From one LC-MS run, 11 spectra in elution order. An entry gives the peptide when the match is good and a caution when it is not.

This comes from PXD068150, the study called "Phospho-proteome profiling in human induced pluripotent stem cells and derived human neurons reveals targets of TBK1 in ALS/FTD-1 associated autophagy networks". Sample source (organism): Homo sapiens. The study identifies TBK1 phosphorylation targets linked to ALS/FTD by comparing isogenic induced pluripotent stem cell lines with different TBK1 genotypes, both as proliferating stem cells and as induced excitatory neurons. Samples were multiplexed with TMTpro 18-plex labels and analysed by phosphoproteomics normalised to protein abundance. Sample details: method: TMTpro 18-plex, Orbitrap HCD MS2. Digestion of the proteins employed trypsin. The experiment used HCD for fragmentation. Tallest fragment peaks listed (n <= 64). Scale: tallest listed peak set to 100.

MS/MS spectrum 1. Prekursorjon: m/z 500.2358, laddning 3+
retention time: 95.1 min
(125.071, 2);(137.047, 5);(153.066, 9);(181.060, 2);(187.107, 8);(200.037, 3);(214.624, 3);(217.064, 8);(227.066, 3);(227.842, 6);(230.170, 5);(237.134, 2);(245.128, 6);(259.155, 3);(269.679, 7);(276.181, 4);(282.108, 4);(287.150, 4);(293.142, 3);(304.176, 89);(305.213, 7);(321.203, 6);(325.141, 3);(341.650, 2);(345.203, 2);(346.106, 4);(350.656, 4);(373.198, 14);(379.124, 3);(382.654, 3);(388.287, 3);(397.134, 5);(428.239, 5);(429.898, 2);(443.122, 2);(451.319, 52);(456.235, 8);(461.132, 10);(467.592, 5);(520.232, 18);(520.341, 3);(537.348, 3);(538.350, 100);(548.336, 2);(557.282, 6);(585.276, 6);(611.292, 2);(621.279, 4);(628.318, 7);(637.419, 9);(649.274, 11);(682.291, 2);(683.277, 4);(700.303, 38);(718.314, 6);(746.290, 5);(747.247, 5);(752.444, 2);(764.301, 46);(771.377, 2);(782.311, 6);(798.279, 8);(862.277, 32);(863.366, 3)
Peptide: unknown

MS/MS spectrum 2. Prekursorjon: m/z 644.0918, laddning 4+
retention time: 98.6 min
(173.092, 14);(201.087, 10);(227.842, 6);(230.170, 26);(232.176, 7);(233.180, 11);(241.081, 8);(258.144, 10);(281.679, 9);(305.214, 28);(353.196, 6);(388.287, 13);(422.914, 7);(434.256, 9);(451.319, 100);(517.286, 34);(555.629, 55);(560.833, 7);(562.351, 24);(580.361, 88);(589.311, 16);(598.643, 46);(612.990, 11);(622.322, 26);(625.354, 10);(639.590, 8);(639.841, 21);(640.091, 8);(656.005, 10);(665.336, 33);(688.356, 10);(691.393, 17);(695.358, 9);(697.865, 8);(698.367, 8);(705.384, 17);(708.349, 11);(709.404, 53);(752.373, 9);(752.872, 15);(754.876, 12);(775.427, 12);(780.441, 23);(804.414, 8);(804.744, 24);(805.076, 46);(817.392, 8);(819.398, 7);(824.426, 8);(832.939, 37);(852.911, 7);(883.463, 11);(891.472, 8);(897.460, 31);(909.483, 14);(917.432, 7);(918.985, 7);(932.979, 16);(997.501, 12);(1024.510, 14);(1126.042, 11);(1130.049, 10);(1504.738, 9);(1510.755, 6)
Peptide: (tmtpro)-ERDK(tmtpro)EVS(-h2o)DDEAEEK(tmtpro)
Chance of being right: 80%
Other contenders: (tmtpro)-ERDK(tmtpro)EVSD(-h2o)DEAEEK(tmtpro) 5%; another sequence or form 15%
Too few site-determining ions to place the modification firmly.
Taxon: Homo sapiens
What each peak is for the first candidate: 173.092 = internal EA-CO, 201.087 = internal EA, 281.679 = y2-H2O(2+), 305.214 = whole tag, 353.196 = b3(2+), 422.914 = b5(3+), 434.256 = b1, 451.319 = y1, 517.286 = b8(3+), 555.629 = b9(3+), 560.833 = b4-NH3(2+), 562.351 = y2-H2O, 580.361 = y2, 598.643 = b10(3+), 622.322 = b11(3+), 625.354 = b5-NH3(2+), 639.590 = precursor-H2O(4+), 639.841 = precursor-NH3(4+), 640.091 = precursor-NH3(4+) M+1, 665.336 = b12(3+), 688.356 = b3-NH3, 691.393 = y3-H2O, 705.384 = b3, 708.349 = b13(3+), 709.404 = y3, 775.427 = b8(2+), 780.441 = y4, 824.426 = b9-NH3(2+), 832.939 = b9(2+), 891.472 = y5-H2O, 897.460 = b10(2+), 909.483 = y5, 932.979 = b11(2+), 997.501 = b12(2+), 1024.510 = y6

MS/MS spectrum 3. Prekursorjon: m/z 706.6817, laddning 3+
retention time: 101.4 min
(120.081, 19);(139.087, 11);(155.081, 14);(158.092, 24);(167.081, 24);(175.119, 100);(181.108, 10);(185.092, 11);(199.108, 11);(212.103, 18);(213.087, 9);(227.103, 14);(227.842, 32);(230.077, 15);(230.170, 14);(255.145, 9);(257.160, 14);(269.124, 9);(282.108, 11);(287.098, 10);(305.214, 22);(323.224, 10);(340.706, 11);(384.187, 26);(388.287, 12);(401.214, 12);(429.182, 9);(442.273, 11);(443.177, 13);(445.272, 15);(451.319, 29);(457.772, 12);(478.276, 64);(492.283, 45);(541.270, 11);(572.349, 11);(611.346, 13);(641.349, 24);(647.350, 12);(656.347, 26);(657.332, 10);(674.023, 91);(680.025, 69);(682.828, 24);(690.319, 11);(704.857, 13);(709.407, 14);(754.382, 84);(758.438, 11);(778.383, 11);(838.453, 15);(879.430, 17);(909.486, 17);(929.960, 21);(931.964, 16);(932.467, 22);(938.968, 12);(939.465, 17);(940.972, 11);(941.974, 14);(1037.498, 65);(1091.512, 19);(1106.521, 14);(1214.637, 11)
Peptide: (tmtpro)-GPGLERS(ph)PGEPGGAAPER
Chance of being right: 90%
Modifications: a TMTpro tag on the N-terminus and phosphorylation on S7
Precursor mass error: +0.3 ppm
Bond coverage: 7 of 17
Taxon: Homo sapiens
What each peak is: 158.092 = y1-NH3, 175.119 = y1, 212.103 = internal PGG, 305.214 = whole tag, 384.187 = y3-NH3, 401.214 = y3, 457.772 = b6(2+), 492.283 = b7-H3PO4(2+), 541.270 = b7(2+), 657.332 = y7, 674.023 = precursor-H3PO4(3+), 682.828 = b10(2+), 754.382 = y8, 758.438 = b5, 1037.498 = y11, 1106.521 = y12-H3PO4

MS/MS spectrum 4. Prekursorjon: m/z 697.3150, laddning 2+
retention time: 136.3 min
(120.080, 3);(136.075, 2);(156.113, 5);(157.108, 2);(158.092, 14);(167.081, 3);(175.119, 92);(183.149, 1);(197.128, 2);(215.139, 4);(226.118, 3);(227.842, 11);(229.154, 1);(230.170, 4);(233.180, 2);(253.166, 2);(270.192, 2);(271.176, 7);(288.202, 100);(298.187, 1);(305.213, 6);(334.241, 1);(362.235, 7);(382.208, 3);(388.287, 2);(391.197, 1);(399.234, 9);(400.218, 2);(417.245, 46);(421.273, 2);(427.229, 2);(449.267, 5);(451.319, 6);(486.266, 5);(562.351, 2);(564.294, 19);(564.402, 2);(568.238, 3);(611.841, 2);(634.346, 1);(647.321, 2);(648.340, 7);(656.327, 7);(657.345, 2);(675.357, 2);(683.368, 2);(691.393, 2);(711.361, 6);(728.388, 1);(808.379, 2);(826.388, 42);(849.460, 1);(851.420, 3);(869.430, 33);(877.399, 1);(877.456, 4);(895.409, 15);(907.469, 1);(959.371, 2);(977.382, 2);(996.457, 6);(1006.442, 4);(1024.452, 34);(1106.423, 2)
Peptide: (tmtpro)-GSDFDC(triox)ELR
Chance of being right: 90%
Modifications: a TMTpro tag on the N-terminus and trioxidation on C6
Precursor mass error: +0.2 ppm
Bond coverage: 8 of 8
Taxon: Homo sapiens
What each peak is: 120.080 = imm F, 157.108 = y1-H2O, 158.092 = y1-NH3, 175.119 = y1, 270.192 = y2-H2O, 271.176 = y2-NH3, 288.202 = y2, 305.213 = whole tag, 334.241 = a1, 362.235 = b1, 399.234 = y3-H2O, 400.218 = y3-NH3, 417.245 = y3, 421.273 = a2, 449.267 = b2, 564.294 = b3, 568.238 = y4, 683.368 = a4, 711.361 = b4, 808.379 = b5-H2O, 826.388 = b5, 959.371 = b6-H2O, 977.382 = b6, 1106.423 = b7

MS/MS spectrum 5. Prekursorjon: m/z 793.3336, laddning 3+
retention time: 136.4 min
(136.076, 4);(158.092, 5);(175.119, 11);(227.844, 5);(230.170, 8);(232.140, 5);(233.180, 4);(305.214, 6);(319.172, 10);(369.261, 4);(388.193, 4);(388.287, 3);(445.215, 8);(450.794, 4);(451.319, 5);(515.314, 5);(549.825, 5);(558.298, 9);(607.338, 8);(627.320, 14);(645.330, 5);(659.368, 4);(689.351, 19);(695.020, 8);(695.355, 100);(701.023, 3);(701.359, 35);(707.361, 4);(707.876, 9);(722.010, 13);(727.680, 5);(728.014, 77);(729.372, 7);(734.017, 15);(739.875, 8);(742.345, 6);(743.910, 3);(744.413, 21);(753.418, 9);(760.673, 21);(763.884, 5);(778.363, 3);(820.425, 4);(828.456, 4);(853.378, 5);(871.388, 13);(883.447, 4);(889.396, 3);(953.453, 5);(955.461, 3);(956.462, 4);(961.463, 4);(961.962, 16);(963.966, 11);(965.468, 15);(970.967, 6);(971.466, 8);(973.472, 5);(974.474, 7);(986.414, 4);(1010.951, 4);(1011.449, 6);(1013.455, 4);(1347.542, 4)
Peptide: (tmtpro)-K(tmtpro)YES(ph)DEDS(ph)LGS(ph)SGR
Chance of being right: 95%
Modifications: a TMTpro tag on the N-terminus, a TMTpro tag on K1, phosphorylation on S4, phosphorylation on S8 and phosphorylation on S11
Precursor mass error: +0.6 ppm
Bond coverage: 7 of 13
Taxon: Homo sapiens
What each peak is: 136.076 = imm Y, 158.092 = y1-NH3, 175.119 = y1, 232.140 = y2, 305.214 = whole tag, 319.172 = y3, 369.261 = b1(2+), 388.193 = y4-H3PO4, 445.215 = y5-H3PO4, 450.794 = b2(2+), 515.314 = b3(2+), 549.825 = b4-H3PO4(2+), 558.298 = y6-H3PO4, 607.338 = b5-H3PO4(2+), 729.372 = b7-H3PO4(2+), 760.673 = precursor-H3PO4(3+), 778.363 = b7(2+)

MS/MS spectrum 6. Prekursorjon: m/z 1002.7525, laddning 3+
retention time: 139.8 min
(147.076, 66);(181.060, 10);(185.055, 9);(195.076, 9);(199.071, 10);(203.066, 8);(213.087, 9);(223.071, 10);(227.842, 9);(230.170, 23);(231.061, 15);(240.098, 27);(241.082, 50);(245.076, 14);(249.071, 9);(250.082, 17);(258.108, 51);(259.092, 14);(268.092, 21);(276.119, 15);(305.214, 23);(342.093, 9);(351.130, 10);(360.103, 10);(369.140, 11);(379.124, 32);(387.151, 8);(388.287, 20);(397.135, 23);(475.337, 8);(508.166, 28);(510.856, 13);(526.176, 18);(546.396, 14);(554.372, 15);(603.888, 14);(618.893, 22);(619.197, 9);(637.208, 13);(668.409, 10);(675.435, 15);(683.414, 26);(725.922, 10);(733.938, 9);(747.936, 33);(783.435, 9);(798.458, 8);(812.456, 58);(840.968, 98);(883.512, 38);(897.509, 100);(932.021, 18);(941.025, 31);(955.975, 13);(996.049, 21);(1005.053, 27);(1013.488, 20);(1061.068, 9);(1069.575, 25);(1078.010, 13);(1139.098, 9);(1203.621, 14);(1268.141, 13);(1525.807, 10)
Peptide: (tmtpro)-VK(tmtpro)LAADEDDDDDDEEDDDEDD
Chance of being right: 90%
Modifications: a TMTpro tag on the N-terminus and a TMTpro tag on K2
Precursor mass error: -1.5 ppm
Bond coverage: 10 of 20
Taxon: Homo sapiens
What each peak is: 231.061 = y2-H2O, 249.071 = y2, 305.214 = whole tag, 360.103 = y3-H2O, 475.337 = b3(2+), 510.856 = b4(2+), 603.888 = b6(2+), 668.409 = b7(2+), 725.922 = b8(2+), 783.435 = b9(2+), 955.975 = b12(2+), 1013.488 = b13(2+), 1078.010 = b14(2+)

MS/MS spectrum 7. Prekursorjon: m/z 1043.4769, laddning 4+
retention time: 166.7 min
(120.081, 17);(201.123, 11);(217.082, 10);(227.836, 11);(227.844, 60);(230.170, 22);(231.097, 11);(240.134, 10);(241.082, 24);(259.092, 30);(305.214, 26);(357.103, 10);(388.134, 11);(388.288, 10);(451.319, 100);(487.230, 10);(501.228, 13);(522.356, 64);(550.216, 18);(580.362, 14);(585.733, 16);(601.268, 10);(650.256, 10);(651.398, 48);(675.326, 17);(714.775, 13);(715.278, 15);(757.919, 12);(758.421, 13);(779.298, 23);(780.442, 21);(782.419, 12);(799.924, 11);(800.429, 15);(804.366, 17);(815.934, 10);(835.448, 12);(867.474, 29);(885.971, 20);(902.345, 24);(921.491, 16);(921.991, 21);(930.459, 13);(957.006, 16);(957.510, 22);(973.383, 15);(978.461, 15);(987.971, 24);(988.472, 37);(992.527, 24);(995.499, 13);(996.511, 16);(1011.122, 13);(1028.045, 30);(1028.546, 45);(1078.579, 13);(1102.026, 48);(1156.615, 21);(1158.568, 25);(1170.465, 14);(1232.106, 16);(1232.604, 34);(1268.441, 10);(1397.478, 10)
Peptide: (tmtpro)-TTGSGATDSK(tmtpro)DDDDIDLFGS(ph)DDEEESEEAK(tmtpro)
Chance of being right: 90%
Modifications: a TMTpro tag on the N-terminus, a TMTpro tag on K10, phosphorylation on S20 and a TMTpro tag on K30
Precursor mass error: +3.7 ppm
Bond coverage: 13 of 29
Taxon: Homo sapiens
What each peak is: 120.081 = imm F, 305.214 = whole tag, 388.134 = internal EEE, 451.319 = y1, 522.356 = y2, 651.398 = y3, 757.919 = b10(2+), 758.421 = b10(2+) M+1, 780.442 = y4, 867.474 = y5, 930.459 = b13(2+), 987.971 = b14(2+), 988.472 = b14(2+) M+1, 995.499 = b8, 996.511 = y6, 1102.026 = b16(2+), 1158.568 = b17(2+), 1232.106 = b18(2+), 1232.604 = b18(2+) M+1

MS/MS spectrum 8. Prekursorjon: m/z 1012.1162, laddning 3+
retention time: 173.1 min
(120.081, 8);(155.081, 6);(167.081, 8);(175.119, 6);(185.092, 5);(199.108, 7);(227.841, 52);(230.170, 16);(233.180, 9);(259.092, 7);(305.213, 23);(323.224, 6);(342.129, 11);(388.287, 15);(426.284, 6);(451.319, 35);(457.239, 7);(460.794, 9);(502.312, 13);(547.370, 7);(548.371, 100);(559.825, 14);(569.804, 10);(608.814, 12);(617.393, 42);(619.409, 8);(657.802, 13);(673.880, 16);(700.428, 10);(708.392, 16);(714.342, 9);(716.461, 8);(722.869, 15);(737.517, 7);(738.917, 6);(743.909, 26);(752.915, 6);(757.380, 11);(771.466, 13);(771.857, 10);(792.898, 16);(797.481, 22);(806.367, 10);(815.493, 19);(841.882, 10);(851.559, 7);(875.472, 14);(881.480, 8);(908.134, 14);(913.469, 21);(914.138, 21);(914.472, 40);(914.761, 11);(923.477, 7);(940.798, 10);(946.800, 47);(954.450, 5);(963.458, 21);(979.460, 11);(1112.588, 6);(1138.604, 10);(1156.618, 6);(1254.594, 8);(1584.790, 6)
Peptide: (tmtpro)-K(tmtpro)NS(ph)T(ph)DLDS(ph)APEDPTS(ph)PK(tmtpro)
Chance of being right: 95%
Modifications: a TMTpro tag on the N-terminus, a TMTpro tag on K1, phosphorylation on S3, phosphorylation on T4, phosphorylation on S8, phosphorylation on S15 and a TMTpro tag on K17
Precursor mass error: +0.7 ppm
Bond coverage: 9 of 16
Taxon: Homo sapiens
What each peak is: 305.213 = whole tag, 342.129 = internal PED, 426.284 = b2(2+), 451.319 = y1, 457.239 = y5(2+), 460.794 = b3-H3PO4(2+), 548.371 = y2, 608.814 = b5-H3PO4(2+), 617.393 = y3-H3PO4, 657.802 = b5(2+), 714.342 = b6(2+), 722.869 = b7-H3PO4(2+), 737.517 = b1, 771.857 = b7(2+), 806.367 = b8-H3PO4(2+), 815.493 = y5-H3PO4, 841.882 = b9-H3PO4(2+), 851.559 = b2, 913.469 = y5, 979.460 = precursor-H3PO4(3+), 1156.618 = y8-H3PO4, 1254.594 = y8

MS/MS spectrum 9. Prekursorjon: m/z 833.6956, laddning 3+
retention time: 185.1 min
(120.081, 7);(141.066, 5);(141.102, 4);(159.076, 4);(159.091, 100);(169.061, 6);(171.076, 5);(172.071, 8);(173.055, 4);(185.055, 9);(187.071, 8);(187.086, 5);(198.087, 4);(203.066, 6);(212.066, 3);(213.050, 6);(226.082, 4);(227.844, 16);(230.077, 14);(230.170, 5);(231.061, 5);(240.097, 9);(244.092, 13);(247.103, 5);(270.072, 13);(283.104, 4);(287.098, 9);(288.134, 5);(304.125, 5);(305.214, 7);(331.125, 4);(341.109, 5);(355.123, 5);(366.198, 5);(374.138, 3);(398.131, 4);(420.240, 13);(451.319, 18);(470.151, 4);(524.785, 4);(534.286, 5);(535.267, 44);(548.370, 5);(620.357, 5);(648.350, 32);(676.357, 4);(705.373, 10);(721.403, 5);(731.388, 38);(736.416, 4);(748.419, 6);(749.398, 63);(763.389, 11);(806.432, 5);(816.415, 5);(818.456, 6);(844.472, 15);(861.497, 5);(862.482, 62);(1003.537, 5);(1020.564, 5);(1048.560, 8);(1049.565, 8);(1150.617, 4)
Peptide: (tmtpro)-DN(deam)LTLWTSDQQDDDGGEGNN
Chance of being right: 90%
Modifications: a TMTpro tag on the N-terminus and deamidation on N2
Precursor mass error: +0.3 ppm
Bond coverage: 8 of 19
Taxon: Homo sapiens
What each peak is: 159.076 = internal GE-CO, 159.091 = imm W, 169.061 = internal GE-H2O, 172.071 = internal GN, 173.055 = internal DG, 185.055 = internal SD-H2O, 187.071 = internal GE, 203.066 = internal SD, 230.077 = y2-NH3, 231.061 = internal DD, 244.092 = internal DQ, 247.103 = y2, 287.098 = y3-NH3, 288.134 = internal WT, 304.125 = y3, 305.214 = whole tag, 331.125 = internal SDQ, 420.240 = b1, 535.267 = b2, 620.357 = a3, 648.350 = b3, 721.403 = a4, 731.388 = b4-H2O, 749.398 = b4, 844.472 = b5-H2O, 862.482 = b5, 1020.564 = a6, 1048.560 = b6, 1049.565 = b6 M+1

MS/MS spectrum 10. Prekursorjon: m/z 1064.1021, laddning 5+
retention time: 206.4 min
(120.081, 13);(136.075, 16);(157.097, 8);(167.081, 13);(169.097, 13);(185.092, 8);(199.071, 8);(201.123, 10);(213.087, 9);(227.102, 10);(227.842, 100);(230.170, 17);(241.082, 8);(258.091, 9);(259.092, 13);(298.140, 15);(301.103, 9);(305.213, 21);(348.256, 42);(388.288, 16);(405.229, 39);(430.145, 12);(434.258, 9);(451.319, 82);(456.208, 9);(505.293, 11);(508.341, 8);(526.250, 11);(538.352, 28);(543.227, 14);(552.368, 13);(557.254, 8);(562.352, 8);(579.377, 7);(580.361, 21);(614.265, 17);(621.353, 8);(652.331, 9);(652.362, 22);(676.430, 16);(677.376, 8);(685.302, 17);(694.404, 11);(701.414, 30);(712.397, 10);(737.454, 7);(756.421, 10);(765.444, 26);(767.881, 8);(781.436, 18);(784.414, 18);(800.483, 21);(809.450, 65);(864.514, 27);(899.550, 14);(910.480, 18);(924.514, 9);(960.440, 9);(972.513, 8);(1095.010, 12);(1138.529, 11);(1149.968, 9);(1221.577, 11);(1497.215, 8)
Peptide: (tmtpro)-EAFLVLS(ph)DEEDISGEK(tmtpro)DESEVISQNETC(cam)S(ph)PAEVESNEK(tmtpro) as its M+1 isotope
Chance of being right: 45%
Other contenders: (tmtpro)-EAFLVLS(ph)DEEDISGEK(tmtpro)DES(ph)EVISQNETC(cam)SPAEVESNEK(tmtpro) as its M+1 isotope 10%; (tmtpro)-EAFLVLS(ph)DEEDISGEK(tmtpro)DESEVIS(ph)QNETC(cam)SPAEVESNEK(tmtpro) as its M+1 isotope 10%; (tmtpro)-EAFLVLS(ph)DEEDIS(ph)GEK(tmtpro)DESEVISQNETC(cam)SPAEVESNEK(tmtpro) as its M+1 isotope 10%; another sequence or form 25%
Too few site-determining ions to place the modification firmly.
What each peak is for the first candidate: 120.081 = imm F, 298.140 = internal PAE, 305.213 = whole tag, 434.258 = b1, 451.319 = y1, 505.293 = b2, 526.250 = internal PAEVE, 562.352 = y2-H2O, 580.361 = y2, 652.362 = b3, 677.376 = y3-NH3, 694.404 = y3, 737.454 = a4, 765.444 = b4, 781.436 = y4, 864.514 = b5, 910.480 = y5, 1497.215 = b21-NH3(2+)

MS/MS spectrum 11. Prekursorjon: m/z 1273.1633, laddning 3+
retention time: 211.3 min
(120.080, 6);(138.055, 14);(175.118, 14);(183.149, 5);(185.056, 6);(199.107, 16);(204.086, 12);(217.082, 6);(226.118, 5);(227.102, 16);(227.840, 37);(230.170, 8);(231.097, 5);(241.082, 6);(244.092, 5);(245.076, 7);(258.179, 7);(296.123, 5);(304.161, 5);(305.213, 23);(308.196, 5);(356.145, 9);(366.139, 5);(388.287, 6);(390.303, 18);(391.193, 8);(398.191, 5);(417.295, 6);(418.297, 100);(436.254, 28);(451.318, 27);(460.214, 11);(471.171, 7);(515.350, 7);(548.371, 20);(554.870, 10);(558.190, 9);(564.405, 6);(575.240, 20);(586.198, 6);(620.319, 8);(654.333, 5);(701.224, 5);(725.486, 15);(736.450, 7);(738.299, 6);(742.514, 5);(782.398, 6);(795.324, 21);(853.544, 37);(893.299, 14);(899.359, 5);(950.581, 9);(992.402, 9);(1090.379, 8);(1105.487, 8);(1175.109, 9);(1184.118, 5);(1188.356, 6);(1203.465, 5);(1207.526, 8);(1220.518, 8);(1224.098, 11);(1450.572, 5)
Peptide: (tmtpro)-LPPLQPEEDDDEDEEDDDDLS(ph)QGYDS(ph)SER as its M+1 isotope
Chance of being right: 90%
Other contenders: (tmtpro)-LPPLQPEEDDDEDEEDDDDLS(ph)QGYDSS(ph)ER as its M+1 isotope 10%
Too few site-determining ions to place the modification firmly.
Modifications: a TMTpro tag on the N-terminus, phosphorylation on S21 and phosphorylation on S26
Bond coverage: 10 of 28
Taxon: Homo sapiens
What each peak is for the first candidate: 175.118 = y1, 199.107 = internal PE-CO, 217.082 = internal SE, 226.118 = internal QP, 227.102 = internal PE, 245.076 = internal ED, 304.161 = y2, 305.213 = whole tag, 308.196 = internal PPL, 356.145 = internal PEE, 390.303 = a1, 391.193 = y3, 418.297 = b1, 436.254 = internal PPLQ, 460.214 = y4-H3PO4, 471.171 = internal PEED, 515.350 = b2, 558.190 = y4, 575.240 = y5-H3PO4, 586.198 = internal PEEDD, 701.224 = internal PEEDDD, 725.486 = b4, 738.299 = y6-H3PO4, 795.324 = y7-H3PO4, 853.544 = b5, 893.299 = y7, 1090.379 = y9-H3PO4, 1188.356 = y9, 1203.465 = y10-H3PO4